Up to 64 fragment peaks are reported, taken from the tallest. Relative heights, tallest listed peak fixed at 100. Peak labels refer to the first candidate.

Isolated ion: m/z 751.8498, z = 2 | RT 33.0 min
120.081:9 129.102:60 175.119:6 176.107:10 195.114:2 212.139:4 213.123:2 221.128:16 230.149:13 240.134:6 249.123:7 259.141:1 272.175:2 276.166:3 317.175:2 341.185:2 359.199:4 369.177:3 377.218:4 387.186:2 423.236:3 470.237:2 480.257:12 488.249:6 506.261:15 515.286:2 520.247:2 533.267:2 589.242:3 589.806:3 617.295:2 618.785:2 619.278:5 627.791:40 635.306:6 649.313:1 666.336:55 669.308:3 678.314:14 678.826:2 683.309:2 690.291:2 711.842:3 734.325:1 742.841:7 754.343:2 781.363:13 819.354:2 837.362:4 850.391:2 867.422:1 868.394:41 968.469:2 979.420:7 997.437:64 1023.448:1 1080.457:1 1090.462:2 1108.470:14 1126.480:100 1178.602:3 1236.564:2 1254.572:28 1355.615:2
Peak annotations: 175.119 -> y(1) +R; 276.166 -> y(2) +T; 423.236 -> y(3) +F; 480.257 -> y(4) +G; 666.336 -> y(5) +W; 781.363 -> y(6) +D; 868.394 -> y(7) +S; 997.437 -> y(8) +E; 1126.480 -> y(9) +E; 1254.572 -> y(10) +K; 627.791 -> y(10)^2; 1355.615 -> y(11) +T; 678.314 -> y(11)^2; 249.123 -> b(2) +FT; 377.218 -> b(3) +K; 506.261 -> b(4) +E; 635.306 -> b(5) +E; 837.362 -> b(7) +SD; 1023.448 -> b(8) +W; 1080.457 -> b(9) +G; 259.141 -> y(2)-17; 649.313 -> y(5)-17; 850.391 -> y(7)-18; 979.420 -> y(8)-18; 1108.470 -> y(9)-18; 1236.564 -> y(10)-18; 618.785 -> y(10)-18^2; 619.278 -> y(10)-17^2; 669.308 -> y(11)-18^2; 488.249 -> b(4)-18; 617.295 -> b(5)-18; 819.354 -> b(7)-18; 221.128 -> a(2); 742.841 -> prec-18^2; 212.139 -> internal TK-18; 230.149 -> internal TK; 369.177 -> internal KEE-18; 387.186 -> internal KEE; 120.081 -> F immonium
Assignment: FTKEESDWGFTR (near certain, 99%)
Modifications: none
Formula: C68H95N17O22
Share of listed intensity explained: 81%
Bonds covered: 11 of 11
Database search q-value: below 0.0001
Precursor neutral mass: 1501.685 Da
Stretches of unproven order: none

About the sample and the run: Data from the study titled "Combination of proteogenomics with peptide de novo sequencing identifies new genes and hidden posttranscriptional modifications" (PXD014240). The sample was sourced from Sordaria macrospora. The sample: strain: R19027 (wild type); genotype: wild type; genome: PRJNA391581; material: mycelium; time: 7 days; medium: BMM liquid medium; method: trypsin digestion, pH 8. The sample was digested using trypsin.